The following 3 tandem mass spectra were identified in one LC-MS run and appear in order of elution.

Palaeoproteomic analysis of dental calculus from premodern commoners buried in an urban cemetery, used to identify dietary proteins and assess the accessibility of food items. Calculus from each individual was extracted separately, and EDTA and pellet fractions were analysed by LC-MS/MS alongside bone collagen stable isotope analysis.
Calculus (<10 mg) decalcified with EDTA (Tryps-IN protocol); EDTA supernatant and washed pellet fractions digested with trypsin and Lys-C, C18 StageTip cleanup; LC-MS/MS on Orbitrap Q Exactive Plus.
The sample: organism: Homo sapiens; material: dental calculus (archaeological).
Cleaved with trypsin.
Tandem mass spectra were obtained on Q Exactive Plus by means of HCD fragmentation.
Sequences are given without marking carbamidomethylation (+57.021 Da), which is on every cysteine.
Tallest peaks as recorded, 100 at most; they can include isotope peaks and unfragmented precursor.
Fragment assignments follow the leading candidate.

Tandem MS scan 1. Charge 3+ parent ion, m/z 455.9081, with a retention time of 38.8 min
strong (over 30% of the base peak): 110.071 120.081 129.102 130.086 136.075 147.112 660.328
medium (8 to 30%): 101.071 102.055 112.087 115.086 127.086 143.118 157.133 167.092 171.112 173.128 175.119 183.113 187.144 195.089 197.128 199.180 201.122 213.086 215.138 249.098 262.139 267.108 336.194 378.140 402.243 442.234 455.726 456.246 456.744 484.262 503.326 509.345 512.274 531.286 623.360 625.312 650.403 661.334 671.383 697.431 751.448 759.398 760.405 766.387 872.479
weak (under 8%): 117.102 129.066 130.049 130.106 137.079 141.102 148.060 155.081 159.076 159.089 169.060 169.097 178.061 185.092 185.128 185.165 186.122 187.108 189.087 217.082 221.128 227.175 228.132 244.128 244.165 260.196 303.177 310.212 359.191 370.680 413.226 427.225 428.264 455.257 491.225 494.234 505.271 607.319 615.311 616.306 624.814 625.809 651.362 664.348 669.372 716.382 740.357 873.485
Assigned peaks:
- y1, 175.119
- y2, 303.177
- y3, 402.243
- y4, 531.286
- y5, 660.328
- y6, 759.398
- y7, 872.479
- y8++, 505.271
- b2, 228.132
- b4, 494.234
- b5, 607.319
- y10-H2O++, 624.814
- y10-NH3++, 625.312
- imm. Q, 101.071
- imm. E, 102.055
- imm. H, 110.071
- imm. R-NH3, 112.087
- y10-NH3++ M+1, 625.809
- y5 M+1, 661.334
- y6 M+1, 760.405
- y7 M+1, 873.485
Peptide call: VQEHLVEEVQR - confident, 99%

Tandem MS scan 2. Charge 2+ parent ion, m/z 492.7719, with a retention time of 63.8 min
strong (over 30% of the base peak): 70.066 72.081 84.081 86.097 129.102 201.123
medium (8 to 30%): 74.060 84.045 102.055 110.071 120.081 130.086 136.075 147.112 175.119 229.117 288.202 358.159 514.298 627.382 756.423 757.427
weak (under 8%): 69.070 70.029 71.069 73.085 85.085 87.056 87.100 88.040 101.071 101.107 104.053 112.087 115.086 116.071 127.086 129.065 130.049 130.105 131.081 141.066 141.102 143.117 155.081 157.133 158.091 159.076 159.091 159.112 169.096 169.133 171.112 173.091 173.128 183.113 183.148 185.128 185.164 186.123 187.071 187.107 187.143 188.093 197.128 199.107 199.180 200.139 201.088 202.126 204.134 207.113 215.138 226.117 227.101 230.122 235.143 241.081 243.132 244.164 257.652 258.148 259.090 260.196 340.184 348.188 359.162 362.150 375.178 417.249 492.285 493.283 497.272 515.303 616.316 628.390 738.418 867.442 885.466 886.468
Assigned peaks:
- y1, 175.119
- y2, 288.202
- y3, 417.249
- y4, 514.298
- y4++, 257.652
- y5, 627.382
- y6, 756.423
- y7, 885.466
- b2, 229.117
- b3, 358.159
- y1-NH3, 158.091
- y4-NH3, 497.272
- y6-H2O, 738.418
- a2, 201.123
- internal-PE-CO, 199.107
- internal-EL-CO, 215.138
- internal-PE, 227.101
- internal-EE-H2O, 241.081
- internal-EL, 243.132
- internal-EE, 259.090
- internal-ELP, 340.184
- imm. P, 70.066
- imm. V, 72.081
- imm. E-H2O, 84.045
- imm. L/I, 86.097
- imm. E, 102.055
- imm. R-NH3, 112.087
- imm. P M+1, 71.069
- imm. V M+1, 73.085
- imm. L/I M+1, 87.100
- a2 M+1, 202.126
- b2 M+1, 230.122
- b3 M+1, 359.162
- y4 M+1, 515.303
- y5 M+1, 628.390
- y6 M+1, 757.427
- y7 M+1, 886.468
Peptide call: VEELPELR - confident, 98%

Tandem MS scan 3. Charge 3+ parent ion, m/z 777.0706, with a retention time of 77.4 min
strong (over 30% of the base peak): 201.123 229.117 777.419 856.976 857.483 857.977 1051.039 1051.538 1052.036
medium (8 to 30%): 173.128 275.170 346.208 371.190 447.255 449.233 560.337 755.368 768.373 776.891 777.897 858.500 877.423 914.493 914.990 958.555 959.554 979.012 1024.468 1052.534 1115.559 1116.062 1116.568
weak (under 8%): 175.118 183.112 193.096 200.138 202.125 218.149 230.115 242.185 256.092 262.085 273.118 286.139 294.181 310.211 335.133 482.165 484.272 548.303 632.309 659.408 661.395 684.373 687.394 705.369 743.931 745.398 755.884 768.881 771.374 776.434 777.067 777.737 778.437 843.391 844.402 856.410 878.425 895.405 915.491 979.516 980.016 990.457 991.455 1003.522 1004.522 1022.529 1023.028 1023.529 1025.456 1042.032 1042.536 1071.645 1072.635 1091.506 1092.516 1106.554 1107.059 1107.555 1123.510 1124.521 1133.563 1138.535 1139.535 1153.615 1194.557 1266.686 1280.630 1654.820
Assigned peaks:
- y2, 218.149
- y3, 275.170
- y4, 346.208
- y5, 447.255
- y6, 560.337
- y7, 659.408
- y14++, 687.394
- y15++, 743.931
- y17++, 856.976
- y18++, 914.493
- y19++, 979.012
- y20++, 1022.529
- y21++, 1051.039
- y22++, 1115.559
- b2, 229.117
- b3, 286.139
- y2-H2O, 200.138
- y21-H2O++, 1042.032
- y22-H2O++, 1106.554
- a2, 201.123
- precursor+++, 777.067
- internal-TAG, 230.115
- a2 M+1, 202.125
- y17++ M+1, 857.483
- y18++ M+1, 914.990
- y18++ M+2, 915.491
- y19++ M+1, 979.516
- y19++ M+2, 980.016
- y20++ M+1, 1023.028
- y20++ M+2, 1023.529
- y21-H2O++ M+1, 1042.536
- y21++ M+1, 1051.538
- y21++ M+2, 1052.036
- y21++ M+3, 1052.534
- y22-H2O++ M+1, 1107.059
- y22-H2O++ M+2, 1107.555
- y22++ M+1, 1116.062
- y22++ M+2, 1116.568
Peptide call: VEGSEDPEITRGSDVVVITAGAK - confident, 99%